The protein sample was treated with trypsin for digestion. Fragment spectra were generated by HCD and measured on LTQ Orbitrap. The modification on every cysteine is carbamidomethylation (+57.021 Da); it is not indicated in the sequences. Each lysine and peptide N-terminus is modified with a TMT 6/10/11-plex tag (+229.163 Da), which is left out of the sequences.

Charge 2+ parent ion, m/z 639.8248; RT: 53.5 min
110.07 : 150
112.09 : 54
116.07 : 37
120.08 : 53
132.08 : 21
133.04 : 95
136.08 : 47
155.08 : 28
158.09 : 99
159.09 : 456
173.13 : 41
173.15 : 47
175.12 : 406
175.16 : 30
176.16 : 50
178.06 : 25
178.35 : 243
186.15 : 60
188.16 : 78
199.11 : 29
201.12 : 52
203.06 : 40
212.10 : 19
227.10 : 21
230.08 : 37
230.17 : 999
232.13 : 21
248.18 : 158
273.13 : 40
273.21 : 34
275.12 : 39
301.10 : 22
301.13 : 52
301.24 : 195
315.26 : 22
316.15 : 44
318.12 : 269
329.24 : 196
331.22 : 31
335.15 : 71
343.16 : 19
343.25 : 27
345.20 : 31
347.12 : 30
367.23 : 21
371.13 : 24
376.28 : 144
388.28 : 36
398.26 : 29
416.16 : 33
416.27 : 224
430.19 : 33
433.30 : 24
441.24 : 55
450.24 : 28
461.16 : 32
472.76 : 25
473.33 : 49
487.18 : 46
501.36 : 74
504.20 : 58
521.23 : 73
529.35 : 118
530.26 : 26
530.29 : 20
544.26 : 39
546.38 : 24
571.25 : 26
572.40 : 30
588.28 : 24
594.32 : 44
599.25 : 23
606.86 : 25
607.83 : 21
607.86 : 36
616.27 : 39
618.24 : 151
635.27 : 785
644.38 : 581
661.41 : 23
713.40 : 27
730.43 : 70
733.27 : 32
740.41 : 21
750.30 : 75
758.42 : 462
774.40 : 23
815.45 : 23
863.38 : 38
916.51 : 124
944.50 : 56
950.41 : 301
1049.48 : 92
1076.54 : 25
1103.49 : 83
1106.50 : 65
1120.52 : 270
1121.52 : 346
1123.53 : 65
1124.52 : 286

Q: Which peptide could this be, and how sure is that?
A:
- VSIDNWCR [99%]

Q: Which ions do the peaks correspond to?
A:
y1: 175.12
y2: 335.15
y3: 521.23
y4: 635.27
y5: 750.30
y6: 863.38
y7: 950.41
b1: 329.24
b2: 416.27
b3: 529.35
b4: 644.38
b5: 758.42
b6: 944.50
y1-NH3: 158.09
y2-NH3: 318.12
y3-NH3: 504.20
y4-NH3: 618.24
y5-NH3: 733.27
b2-H2O: 398.26
b5-H2O: 740.41
a1: 301.24
a2: 388.28
a3: 501.36
a5: 730.43
a6: 916.51
int SI-CO: 173.13
int SI: 201.12
int DN: 230.08
int NW-CO: 273.13
int NW: 301.13
int SID: 316.15
int IDN: 343.16
int WC: 347.12
int DNW: 416.16
int SIDN: 430.19
int NWC: 461.16
imm. R-NH3: 112.09
imm. C(cam): 133.04
imm. W: 159.09
tag ion: 230.17

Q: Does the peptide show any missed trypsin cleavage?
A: Zero.